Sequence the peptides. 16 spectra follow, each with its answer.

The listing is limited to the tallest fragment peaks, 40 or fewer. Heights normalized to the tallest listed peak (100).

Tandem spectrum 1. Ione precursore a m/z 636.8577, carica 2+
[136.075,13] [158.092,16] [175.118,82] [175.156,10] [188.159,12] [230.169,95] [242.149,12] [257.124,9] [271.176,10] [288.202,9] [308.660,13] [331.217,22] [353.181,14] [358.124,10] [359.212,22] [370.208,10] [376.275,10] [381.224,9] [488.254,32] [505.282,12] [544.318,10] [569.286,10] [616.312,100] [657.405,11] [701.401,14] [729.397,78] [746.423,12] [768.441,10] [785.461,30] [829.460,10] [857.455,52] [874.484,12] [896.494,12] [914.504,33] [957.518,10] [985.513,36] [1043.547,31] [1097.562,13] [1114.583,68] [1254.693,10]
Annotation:
m/z 175.118: y1 +R
m/z 288.202: y2 +I
m/z 544.318: y4 +QQ
m/z 657.405: y5 +L
m/z 785.461: y6 +Q
m/z 914.504: y7 +E
m/z 359.212: b1 +(+229.16)-E
m/z 488.254: b2 +E
m/z 616.312: b3 +Q
m/z 729.397: b4 +L
m/z 857.455: b5 +Q
m/z 985.513: b6 +Q
m/z 158.092: y1-17
m/z 271.176: y2-17
m/z 768.441: y6-17
m/z 896.494: y7-18
m/z 331.217: a1
m/z 701.401: a4
m/z 829.460: a5
m/z 957.518: a6
m/z 242.149: internal QL
m/z 257.124: internal QQ
m/z 370.208: internal QLQ
m/z 230.169: tag ion
Match: (+229.16)-EEQLQQIR (very high, 99%)
Modifications: a TMT 6/10/11-plex tag on the N-terminus; Share of listed intensity explained: 74%

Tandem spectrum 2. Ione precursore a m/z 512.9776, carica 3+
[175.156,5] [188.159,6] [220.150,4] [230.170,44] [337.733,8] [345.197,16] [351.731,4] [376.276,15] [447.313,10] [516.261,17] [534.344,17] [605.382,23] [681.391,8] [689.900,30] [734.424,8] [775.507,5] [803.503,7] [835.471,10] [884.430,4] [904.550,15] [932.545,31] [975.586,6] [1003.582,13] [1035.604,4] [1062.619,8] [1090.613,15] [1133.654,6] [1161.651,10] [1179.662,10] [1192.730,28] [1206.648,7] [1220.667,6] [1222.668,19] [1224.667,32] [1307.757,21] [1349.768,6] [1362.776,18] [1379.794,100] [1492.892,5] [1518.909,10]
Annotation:
m/z 376.276: y1 +K(+229.16)
m/z 447.313: y2 +A
m/z 534.344: y3 +S
m/z 605.382: y4 +A
m/z 734.424: y5 +E
m/z 835.471: y6 +T
m/z 1192.730: y7 +K(+229.16)
m/z 345.197: b1 +(+229.16)-D
m/z 351.731: b2(2+) +K(+229.16)
m/z 803.503: b3 +T
m/z 932.545: b4 +E
m/z 1003.582: b5 +A
m/z 1090.613: b6 +S
m/z 1161.651: b7 +A
m/z 775.507: a3
m/z 904.550: a4
m/z 975.586: a5
m/z 1062.619: a6
m/z 1133.654: a7
m/z 230.170: tag ion
Match: (+229.16)-DK(+229.16)TEASAK(+229.16) (very high, 99%)
Modifications: a TMT 6/10/11-plex tag on the N-terminus, a TMT 6/10/11-plex tag on K2 and a TMT 6/10/11-plex tag on K8; Share of listed intensity explained: 48%; Species: Mus musculus

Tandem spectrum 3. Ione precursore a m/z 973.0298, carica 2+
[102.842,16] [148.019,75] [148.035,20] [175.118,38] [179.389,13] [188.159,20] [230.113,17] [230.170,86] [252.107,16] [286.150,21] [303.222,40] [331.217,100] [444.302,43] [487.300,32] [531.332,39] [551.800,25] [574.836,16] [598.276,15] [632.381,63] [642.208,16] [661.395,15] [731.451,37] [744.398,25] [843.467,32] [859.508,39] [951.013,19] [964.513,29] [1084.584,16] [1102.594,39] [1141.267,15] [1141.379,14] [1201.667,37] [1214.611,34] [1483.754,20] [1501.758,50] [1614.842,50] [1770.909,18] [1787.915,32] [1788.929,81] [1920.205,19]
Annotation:
m/z 175.118: y1 +R
m/z 487.300: y4 +ALQ
m/z 744.398: y6 +QE
m/z 843.467: y7 +V
m/z 1214.611: y10 +QNE
m/z 1501.758: y13 +STV
m/z 1614.842: y14 +L
m/z 331.217: b1 +(+229.16)-T
m/z 444.302: b2 +L
m/z 531.332: b3 +S
m/z 632.381: b4 +T
m/z 731.451: b5 +V
m/z 859.508: b6 +Q
m/z 1102.594: b8 +NE
m/z 1201.667: b9 +V
m/z 286.150: y2-17
m/z 1483.754: y13-18
m/z 1084.584: b8-18
m/z 303.222: a1
m/z 964.513: p-17(2+)
m/z 230.170: tag ion
Match: (+229.16)-TLSTVQNEVQEALQR (very high, 99%)
Modifications: a TMT 6/10/11-plex tag on the N-terminus; Share of listed intensity explained: 65%; Species: Mus musculus

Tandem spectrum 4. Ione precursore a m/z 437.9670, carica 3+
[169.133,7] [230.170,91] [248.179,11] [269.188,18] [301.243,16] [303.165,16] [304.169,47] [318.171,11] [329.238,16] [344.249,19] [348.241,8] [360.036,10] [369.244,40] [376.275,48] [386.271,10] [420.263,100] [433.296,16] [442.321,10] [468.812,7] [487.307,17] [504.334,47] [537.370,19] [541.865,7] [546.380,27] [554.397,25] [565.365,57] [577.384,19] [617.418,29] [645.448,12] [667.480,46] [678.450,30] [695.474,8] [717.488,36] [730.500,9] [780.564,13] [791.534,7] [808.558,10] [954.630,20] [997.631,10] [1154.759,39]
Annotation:
m/z 376.275: y1 +K(+229.16)
m/z 504.334: y2 +Q
m/z 617.418: y3 +L
m/z 730.500: y4 +L
m/z 386.271: b1 +(+229.16)-R
m/z 695.474: b4 +PVL
m/z 348.241: b4(2+)
m/z 808.558: b5 +L
m/z 468.812: b6(2+) +Q
m/z 487.307: y2-17
m/z 565.365: b3-17
m/z 678.450: b4-17
m/z 791.534: b5-17
m/z 554.397: a3
m/z 667.480: a4
m/z 780.564: a5
m/z 230.170: tag ion
Match: (+229.16)-RPVLLQK(+229.16) (very high, 99%)
Modifications: a TMT 6/10/11-plex tag on the N-terminus and a TMT 6/10/11-plex tag on K7; Share of listed intensity explained: 47%; Species: Mus musculus

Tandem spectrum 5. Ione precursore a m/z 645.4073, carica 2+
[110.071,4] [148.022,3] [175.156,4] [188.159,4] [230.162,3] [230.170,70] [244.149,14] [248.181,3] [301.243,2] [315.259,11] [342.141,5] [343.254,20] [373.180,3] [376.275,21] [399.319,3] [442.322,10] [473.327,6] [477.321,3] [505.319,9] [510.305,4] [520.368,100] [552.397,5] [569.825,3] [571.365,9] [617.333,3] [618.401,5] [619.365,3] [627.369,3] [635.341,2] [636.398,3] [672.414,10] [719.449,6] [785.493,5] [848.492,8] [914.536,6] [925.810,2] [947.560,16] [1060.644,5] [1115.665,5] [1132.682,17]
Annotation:
m/z 376.275: y1 +K(+229.16)
m/z 505.319: y2 +E
m/z 618.401: y3 +L
m/z 719.449: y4 +T
m/z 848.492: y5 +E
m/z 947.560: y6 +V
m/z 343.254: b1 +(+229.16)-L
m/z 442.322: b2 +V
m/z 571.365: b3 +E
m/z 672.414: b4 +T
m/z 785.493: b5 +L
m/z 914.536: b6 +E
m/z 315.259: a1
m/z 636.398: p-18(2+)
m/z 230.170: tag ion
Match: (+229.16)-LVETLEK(+229.16) (very high, 99%)
Modifications: a TMT 6/10/11-plex tag on the N-terminus and a TMT 6/10/11-plex tag on K7; Share of listed intensity explained: 50%; Species: Mus musculus

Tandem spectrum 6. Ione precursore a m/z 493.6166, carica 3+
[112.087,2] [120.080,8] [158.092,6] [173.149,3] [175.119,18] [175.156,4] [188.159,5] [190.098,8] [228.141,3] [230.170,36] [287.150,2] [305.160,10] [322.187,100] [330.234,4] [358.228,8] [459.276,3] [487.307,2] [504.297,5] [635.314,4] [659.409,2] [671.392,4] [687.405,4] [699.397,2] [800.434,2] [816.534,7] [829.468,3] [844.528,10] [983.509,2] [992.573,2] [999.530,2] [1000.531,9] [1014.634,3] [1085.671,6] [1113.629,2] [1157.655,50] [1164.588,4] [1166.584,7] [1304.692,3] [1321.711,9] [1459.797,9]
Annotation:
m/z 175.119: y1 +R
m/z 322.187: y2 +F
m/z 635.314: y5 +PTD
m/z 992.573: y6 +K(+229.16)
m/z 358.228: b1 +(+229.16)-Q
m/z 844.528: b3 +EK(+229.16)
m/z 1157.655: b6 +PTD
m/z 158.092: y1-17
m/z 305.160: y2-17
m/z 330.234: a1
m/z 459.276: a2
m/z 816.534: a3
m/z 487.307: internal EK(+229.16)
m/z 671.392: internal K(+229.16)PTD
m/z 112.087: Imm-R-17
m/z 120.080: Imm-F
m/z 230.170: tag ion
Match: (+229.16)-QEK(+229.16)PTDFR (very high, 99%)
Modifications: a TMT 6/10/11-plex tag on the N-terminus and a TMT 6/10/11-plex tag on K3; Share of listed intensity explained: 73%; Species: Mus musculus

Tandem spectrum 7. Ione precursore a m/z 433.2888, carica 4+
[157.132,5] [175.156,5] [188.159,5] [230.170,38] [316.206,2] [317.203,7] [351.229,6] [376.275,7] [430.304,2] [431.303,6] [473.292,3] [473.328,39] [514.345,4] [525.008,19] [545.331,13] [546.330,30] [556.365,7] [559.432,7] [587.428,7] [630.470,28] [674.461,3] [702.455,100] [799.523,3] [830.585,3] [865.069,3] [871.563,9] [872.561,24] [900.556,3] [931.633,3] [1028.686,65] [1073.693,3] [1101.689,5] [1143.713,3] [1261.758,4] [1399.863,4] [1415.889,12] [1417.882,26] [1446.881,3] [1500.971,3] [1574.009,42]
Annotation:
m/z 376.275: y1 +K(+229.16)
m/z 473.328: y2 +P
m/z 830.585: y3 +K(+229.16)
m/z 931.633: y4 +T
m/z 1028.686: y5 +P
m/z 1143.713: y6 +D
m/z 587.428: b1 +(+229.16)-K(+229.16)
m/z 702.455: b2 +D
m/z 900.556: b4 +PT
m/z 559.432: a1
m/z 674.461: a2
m/z 872.561: a4
m/z 556.365: internal PTK(+229.16)
m/z 230.170: tag ion
Match: (+229.16)-K(+229.16)DPTK(+229.16)PK(+229.16) (very high, 99%)
Modifications: a TMT 6/10/11-plex tag on the N-terminus, a TMT 6/10/11-plex tag on K1, a TMT 6/10/11-plex tag on K5 and a TMT 6/10/11-plex tag on K7; Share of listed intensity explained: 55%; Species: Mus musculus

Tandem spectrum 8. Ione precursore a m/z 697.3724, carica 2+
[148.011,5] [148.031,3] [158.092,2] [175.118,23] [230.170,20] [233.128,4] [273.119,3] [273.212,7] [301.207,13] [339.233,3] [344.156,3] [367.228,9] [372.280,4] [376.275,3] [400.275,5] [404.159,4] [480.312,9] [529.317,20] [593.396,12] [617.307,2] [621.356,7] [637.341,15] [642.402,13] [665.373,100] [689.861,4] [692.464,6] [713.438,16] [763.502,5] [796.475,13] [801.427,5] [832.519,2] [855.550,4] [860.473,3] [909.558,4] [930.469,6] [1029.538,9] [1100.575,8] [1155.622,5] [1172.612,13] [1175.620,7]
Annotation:
m/z 175.118: y1 +R
m/z 301.207: b1 +(+229.16)-A
m/z 400.275: b2 +V
m/z 529.317: b3 +E
m/z 642.402: b4 +L
m/z 713.438: b5 +A
m/z 860.473: b6 +M(+15.99)
m/z 158.092: y1-17
m/z 273.119: y2-17
m/z 404.159: y3-17
m/z 617.307: y5-64
m/z 801.427: y7-64
m/z 930.469: y8-64
m/z 1029.538: y9-64
m/z 796.475: b6-64
m/z 909.558: b7-64
m/z 1155.622: b9-64
m/z 273.212: a1
m/z 372.280: a2
m/z 665.373: p-64(2+)
m/z 230.170: tag ion
Match: (+229.16)-AVELAM(+15.99)IMDR (very high, 98%)
Modifications: a TMT 6/10/11-plex tag on the N-terminus and oxidation on M6; Share of listed intensity explained: 70%

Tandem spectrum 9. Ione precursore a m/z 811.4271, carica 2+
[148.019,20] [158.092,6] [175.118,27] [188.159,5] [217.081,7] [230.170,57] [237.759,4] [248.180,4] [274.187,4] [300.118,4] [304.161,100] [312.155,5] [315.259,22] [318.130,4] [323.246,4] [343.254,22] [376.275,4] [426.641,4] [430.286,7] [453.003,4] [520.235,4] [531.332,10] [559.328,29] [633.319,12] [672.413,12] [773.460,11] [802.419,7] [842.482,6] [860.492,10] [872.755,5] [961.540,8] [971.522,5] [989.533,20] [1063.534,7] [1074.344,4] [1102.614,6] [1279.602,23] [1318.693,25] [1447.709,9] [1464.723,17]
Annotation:
m/z 175.118: y1 +R
m/z 304.161: y2 +E
m/z 520.235: y4 +TD
m/z 633.319: y5 +L
m/z 1063.534: y9
m/z 1279.602: y11 +SE
m/z 343.254: b1 +(+229.16)-I
m/z 430.286: b2 +S
m/z 559.328: b3 +E
m/z 672.413: b4 +L
m/z 773.460: b5 +T
m/z 860.492: b6 +S
m/z 989.533: b7 +E
m/z 1102.614: b8 +L
m/z 1318.693: b10 +TD
m/z 158.092: y1-17
m/z 842.482: b6-18
m/z 971.522: b7-18
m/z 315.259: a1
m/z 531.332: a3
m/z 961.540: a7
m/z 802.419: p-18(2+)
m/z 217.081: internal SE
m/z 300.118: internal TSE-18
m/z 318.130: internal TSE
m/z 230.170: tag ion
Match: (+229.16)-ISELTSELTDER (very high, 99%)
Modifications: a TMT 6/10/11-plex tag on the N-terminus; Share of listed intensity explained: 83%; Species: Mus musculus

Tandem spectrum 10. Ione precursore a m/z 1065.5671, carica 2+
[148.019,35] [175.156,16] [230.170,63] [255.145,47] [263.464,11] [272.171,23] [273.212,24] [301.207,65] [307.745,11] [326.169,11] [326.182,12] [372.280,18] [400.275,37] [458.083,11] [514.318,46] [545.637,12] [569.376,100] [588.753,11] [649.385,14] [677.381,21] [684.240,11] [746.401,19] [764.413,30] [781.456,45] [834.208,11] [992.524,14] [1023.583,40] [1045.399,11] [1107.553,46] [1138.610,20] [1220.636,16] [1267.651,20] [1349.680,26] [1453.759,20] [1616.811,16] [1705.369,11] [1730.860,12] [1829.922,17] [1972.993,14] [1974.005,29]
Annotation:
m/z 272.171: y2 +PR
m/z 569.376: y5 +LLA
m/z 781.456: y7 +PD
m/z 1023.583: y9 +IE
m/z 1138.610: y10 +D
m/z 1267.651: y11 +E
m/z 1453.759: y13 +SV
m/z 1616.811: y14 +Y
m/z 1730.860: y15 +N
m/z 1829.922: y16 +V
m/z 301.207: b1 +(+229.16)-A
m/z 400.275: b2 +V
m/z 514.318: b3 +N
m/z 677.381: b4 +Y
m/z 764.413: b5 +S
m/z 992.524: b7 +VE
m/z 1107.553: b8 +D
m/z 1220.636: b9 +I
m/z 1349.680: b10 +E
m/z 255.145: y2-17
m/z 326.182: y3-17
m/z 746.401: b5-18
m/z 273.212: a1
m/z 372.280: a2
m/z 649.385: a4
m/z 326.169: internal PDL
m/z 230.170: tag ion
Match: (+229.16)-AVNYSVEDIEPDLLAPR (very high, 99%)
Modifications: a TMT 6/10/11-plex tag on the N-terminus; Share of listed intensity explained: 81%; Species: Mus musculus

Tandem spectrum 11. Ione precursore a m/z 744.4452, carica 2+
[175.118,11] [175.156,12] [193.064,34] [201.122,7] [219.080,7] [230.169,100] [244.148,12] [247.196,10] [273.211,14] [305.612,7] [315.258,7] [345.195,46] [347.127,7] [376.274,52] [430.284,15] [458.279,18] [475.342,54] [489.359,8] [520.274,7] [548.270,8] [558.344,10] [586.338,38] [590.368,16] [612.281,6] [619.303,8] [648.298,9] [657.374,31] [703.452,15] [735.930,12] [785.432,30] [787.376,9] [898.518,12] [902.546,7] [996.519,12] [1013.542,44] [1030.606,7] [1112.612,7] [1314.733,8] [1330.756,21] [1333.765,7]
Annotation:
m/z 376.274: y1 +K(+229.16)
m/z 475.342: y2 +V
m/z 590.368: y3 +D
m/z 703.452: y4 +L
m/z 902.546: y6 +AQ
m/z 1030.606: y7 +Q
m/z 345.195: b1 +(+229.16)-D
m/z 458.279: b2 +L
m/z 586.338: b3 +Q
m/z 657.374: b4 +A
m/z 785.432: b5 +Q
m/z 898.518: b6 +L
m/z 1013.542: b7 +D
m/z 1112.612: b8 +V
m/z 996.519: b7-17
m/z 430.284: a2
m/z 558.344: a3
m/z 735.930: p-17(2+)
m/z 230.169: tag ion
Match: (+229.16)-DLQAQLDVK(+229.16) (very high, 99%)
Modifications: a TMT 6/10/11-plex tag on the N-terminus and a TMT 6/10/11-plex tag on K9; Share of listed intensity explained: 71%; Species: Mus musculus

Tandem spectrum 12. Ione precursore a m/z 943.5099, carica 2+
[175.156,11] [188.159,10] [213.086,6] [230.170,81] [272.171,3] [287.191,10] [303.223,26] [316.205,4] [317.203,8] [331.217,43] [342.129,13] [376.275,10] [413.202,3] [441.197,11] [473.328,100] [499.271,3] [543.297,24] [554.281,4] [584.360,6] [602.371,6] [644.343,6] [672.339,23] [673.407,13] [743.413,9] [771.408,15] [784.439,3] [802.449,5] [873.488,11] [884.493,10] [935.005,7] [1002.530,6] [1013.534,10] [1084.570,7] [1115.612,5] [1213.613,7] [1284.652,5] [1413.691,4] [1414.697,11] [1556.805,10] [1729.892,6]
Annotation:
m/z 376.275: y1 +K(+229.16)
m/z 473.328: y2 +P
m/z 602.371: y3 +E
m/z 673.407: y4 +A
m/z 802.449: y5 +E
m/z 873.488: y6 +A
m/z 1002.530: y7 +E
m/z 1115.612: y8 +L
m/z 331.217: b1 +(+229.16)-T
m/z 543.297: b3 +PD
m/z 672.339: b4 +E
m/z 771.408: b5 +V
m/z 884.493: b6 +L
m/z 1013.534: b7 +E
m/z 1084.570: b8 +A
m/z 1213.613: b9 +E
m/z 1284.652: b10 +A
m/z 1413.691: b11 +E
m/z 584.360: y3-18
m/z 784.439: y5-18
m/z 303.223: a1
m/z 644.343: a4
m/z 743.413: a5
m/z 935.005: p-17(2+)
m/z 213.086: internal PD
m/z 342.129: internal PDE
m/z 441.197: internal PDEV
m/z 554.281: internal PDEVL
m/z 230.170: tag ion
Match: (+229.16)-TPDEVLEAEAEPK(+229.16) (very high, 99%)
Modifications: a TMT 6/10/11-plex tag on the N-terminus and a TMT 6/10/11-plex tag on K13; Share of listed intensity explained: 86%; Species: Mus musculus

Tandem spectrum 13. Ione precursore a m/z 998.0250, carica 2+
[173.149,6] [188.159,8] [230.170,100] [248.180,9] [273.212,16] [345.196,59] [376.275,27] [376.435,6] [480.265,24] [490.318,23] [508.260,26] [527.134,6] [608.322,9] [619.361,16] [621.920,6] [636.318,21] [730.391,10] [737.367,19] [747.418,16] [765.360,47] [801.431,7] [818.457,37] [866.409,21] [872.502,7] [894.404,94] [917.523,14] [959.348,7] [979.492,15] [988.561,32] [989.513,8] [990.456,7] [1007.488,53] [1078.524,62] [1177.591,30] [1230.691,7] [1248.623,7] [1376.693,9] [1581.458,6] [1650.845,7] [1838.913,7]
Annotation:
m/z 376.275: y1 +K(+229.16)
m/z 490.318: y2 +N
m/z 619.361: y3 +E
m/z 747.418: y4 +Q
m/z 818.457: y5 +A
m/z 917.523: y6 +V
m/z 988.561: y7 +A
m/z 1230.691: y9 +EI
m/z 1650.845: y12 +YQE
m/z 345.196: b1 +(+229.16)-D
m/z 508.260: b2 +Y
m/z 636.318: b3 +Q
m/z 765.360: b4 +E
m/z 894.404: b5 +E
m/z 1007.488: b6 +I
m/z 1078.524: b7 +A
m/z 1177.591: b8 +V
m/z 1248.623: b9 +A
m/z 1376.693: b10 +Q
m/z 730.391: y4-17
m/z 801.431: y5-17
m/z 990.456: b6-17
m/z 480.265: a2
m/z 608.322: a3
m/z 737.367: a4
m/z 866.409: a5
m/z 979.492: a6
m/z 989.513: p-17(2+)
m/z 230.170: tag ion
Match: (+229.16)-DYQEEIAVAQENK(+229.16) (very high, 99%)
Modifications: a TMT 6/10/11-plex tag on the N-terminus and a TMT 6/10/11-plex tag on K13; Share of listed intensity explained: 90%; Species: Mus musculus

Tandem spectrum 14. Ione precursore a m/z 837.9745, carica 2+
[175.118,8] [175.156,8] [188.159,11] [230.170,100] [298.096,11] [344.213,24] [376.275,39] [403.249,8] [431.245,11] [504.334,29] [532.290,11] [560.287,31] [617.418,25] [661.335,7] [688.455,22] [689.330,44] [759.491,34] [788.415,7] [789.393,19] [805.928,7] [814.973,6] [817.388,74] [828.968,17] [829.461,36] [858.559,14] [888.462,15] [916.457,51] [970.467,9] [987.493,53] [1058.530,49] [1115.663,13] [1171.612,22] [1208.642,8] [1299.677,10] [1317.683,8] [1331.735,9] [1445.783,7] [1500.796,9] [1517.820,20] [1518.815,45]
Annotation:
m/z 376.275: y1 +K(+229.16)
m/z 504.334: y2 +Q
m/z 617.418: y3 +L
m/z 688.455: y4 +A
m/z 759.491: y5 +A
m/z 858.559: y6 +V
m/z 1115.663: y8 +EQ
m/z 1331.735: y10 +SE
m/z 344.213: b1 +(+229.16)-N
m/z 431.245: b2 +S
m/z 560.287: b3 +E
m/z 689.330: b4 +E
m/z 817.388: b5 +Q
m/z 916.457: b6 +V
m/z 987.493: b7 +A
m/z 1058.530: b8 +A
m/z 1171.612: b9 +L
m/z 1299.677: b10 +Q
m/z 970.467: b7-17
m/z 403.249: a2
m/z 532.290: a3
m/z 661.335: a4
m/z 789.393: a5
m/z 888.462: a6
m/z 828.968: p-18(2+)
m/z 829.461: p-17(2+)
m/z 230.170: tag ion
Match: (+229.16)-NSEEQVAALQK(+229.16) (very high, 99%)
Modifications: a TMT 6/10/11-plex tag on the N-terminus and a TMT 6/10/11-plex tag on K11; Share of listed intensity explained: 83%; Species: Mus musculus

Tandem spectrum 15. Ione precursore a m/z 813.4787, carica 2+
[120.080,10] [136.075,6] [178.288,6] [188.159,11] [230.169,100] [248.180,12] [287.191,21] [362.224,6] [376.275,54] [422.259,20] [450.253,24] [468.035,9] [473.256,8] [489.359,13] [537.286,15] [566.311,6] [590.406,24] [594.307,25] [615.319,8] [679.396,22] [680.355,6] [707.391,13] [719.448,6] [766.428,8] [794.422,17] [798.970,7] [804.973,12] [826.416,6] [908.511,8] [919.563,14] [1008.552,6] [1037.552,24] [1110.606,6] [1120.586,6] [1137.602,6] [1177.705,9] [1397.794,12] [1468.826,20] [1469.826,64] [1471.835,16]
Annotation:
m/z 376.275: y1 +K(+229.16)
m/z 489.359: y2 +L
m/z 590.406: y3 +T
m/z 719.448: y4 +E
m/z 919.563: y6 +SL
m/z 287.191: b1 +(+229.16)-G
m/z 450.253: b2 +Y
m/z 537.286: b3 +S
m/z 594.307: b4 +G
m/z 707.391: b5 +I
m/z 794.422: b6 +S
m/z 1137.602: b9 +LET
m/z 422.259: a2
m/z 566.311: a4
m/z 679.396: a5
m/z 766.428: a6
m/z 136.075: Imm-Y
m/z 230.169: tag ion
Match: (+229.16)-GYSGISLETLK(+229.16) (very high, 99%)
Modifications: a TMT 6/10/11-plex tag on the N-terminus and a TMT 6/10/11-plex tag on K11; Share of listed intensity explained: 59%; Species: Mus musculus

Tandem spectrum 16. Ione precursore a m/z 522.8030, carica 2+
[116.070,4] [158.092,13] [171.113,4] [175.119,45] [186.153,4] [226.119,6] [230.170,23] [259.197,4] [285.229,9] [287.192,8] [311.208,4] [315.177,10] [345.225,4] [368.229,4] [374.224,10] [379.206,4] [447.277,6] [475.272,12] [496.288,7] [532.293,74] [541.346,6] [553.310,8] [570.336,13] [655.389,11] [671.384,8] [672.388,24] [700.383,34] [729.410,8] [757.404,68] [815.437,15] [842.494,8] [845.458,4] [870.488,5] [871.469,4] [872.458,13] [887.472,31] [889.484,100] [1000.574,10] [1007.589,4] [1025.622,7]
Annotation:
m/z 175.119: y1 +R
m/z 345.225: y3 +GI
m/z 570.336: y6 +GPA
m/z 671.384: y7 +T
m/z 287.192: b1 +(+229.16)-G
m/z 374.224: b2 +S
m/z 475.272: b3 +T
m/z 532.293: b4 +G
m/z 700.383: b6 +PA
m/z 757.404: b7 +G
m/z 870.488: b8 +I
m/z 158.092: y1-17
m/z 496.288: y5-17
m/z 553.310: y6-17
m/z 259.197: a1
m/z 447.277: a3
m/z 672.388: a6
m/z 729.410: a7
m/z 842.494: a8
m/z 171.113: internal GI
m/z 226.119: internal GPA
m/z 230.170: tag ion
Match: (+229.16)-GSTGPAGIR (very high, 99%)
Modifications: a TMT 6/10/11-plex tag on the N-terminus; Share of listed intensity explained: 62%; Species: Mus musculus

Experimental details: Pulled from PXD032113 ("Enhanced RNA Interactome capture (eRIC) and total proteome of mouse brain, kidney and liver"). This one is from Mus musculus. Ex vivo enhanced RNA interactome capture (eRIC) was used to define the RNA-bound proteomes of mouse brain, kidney and liver, comparing UV-crosslinked organ cryosections with non-crosslinked controls and with the total proteome input. Cleavage enzyme: trypsin. These spectra were measured on Orbitrap Fusion Lumos.